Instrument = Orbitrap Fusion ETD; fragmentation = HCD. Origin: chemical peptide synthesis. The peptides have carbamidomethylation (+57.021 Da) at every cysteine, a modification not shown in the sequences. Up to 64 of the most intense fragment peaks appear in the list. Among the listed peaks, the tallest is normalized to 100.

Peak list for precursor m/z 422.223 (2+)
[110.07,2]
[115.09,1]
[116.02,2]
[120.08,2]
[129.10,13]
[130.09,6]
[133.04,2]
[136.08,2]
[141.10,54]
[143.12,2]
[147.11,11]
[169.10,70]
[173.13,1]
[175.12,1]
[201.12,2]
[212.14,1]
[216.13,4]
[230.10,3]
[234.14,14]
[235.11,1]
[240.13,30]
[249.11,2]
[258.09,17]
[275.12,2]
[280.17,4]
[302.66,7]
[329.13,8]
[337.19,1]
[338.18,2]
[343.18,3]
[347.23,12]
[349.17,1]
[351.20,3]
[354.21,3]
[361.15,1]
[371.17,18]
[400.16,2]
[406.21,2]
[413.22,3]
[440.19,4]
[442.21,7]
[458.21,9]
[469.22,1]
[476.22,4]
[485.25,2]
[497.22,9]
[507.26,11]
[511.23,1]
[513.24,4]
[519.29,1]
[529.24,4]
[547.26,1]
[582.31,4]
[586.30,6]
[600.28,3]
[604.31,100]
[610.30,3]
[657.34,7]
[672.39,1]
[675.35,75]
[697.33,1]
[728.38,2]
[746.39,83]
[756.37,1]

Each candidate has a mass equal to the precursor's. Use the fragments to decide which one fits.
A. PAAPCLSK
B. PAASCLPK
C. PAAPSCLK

Answer A: PAAPCLSK. In terms of matched b and y ions, the counts are 15 for A, 10 for B and 11 for C.

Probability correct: 99%
Ion assignments: y1-H2O 129.10 | y1-NH3 130.09 | imm C(cam) 133.04 | a2 141.10 | y1 147.11 | b2 169.10 | internal LS-CO 173.13 | internal LS 201.12 | a3 212.14 | y2-H2O 216.13 | internal PC-CO 230.10 | y2 234.14 | b3 240.13 | internal PC 258.09 | y5++ 302.66 | internal APC 329.13 | b4 337.19 | y6++ 338.18 | y3 347.23 | internal CLS 361.15 | internal PCL 371.17 | internal AAPC 400.16 | precursor-H2O++ 413.22 | internal APCL 442.21 | internal PCLS 458.21 | a5 469.22 | b5 497.22 | y4 507.26 | a6 582.31 | y5-H2O 586.30 | y5 604.31 | b6 610.30 | y6-H2O 657.34 | y6 675.35 | b7 697.33 | y7-H2O 728.38 | y7 746.39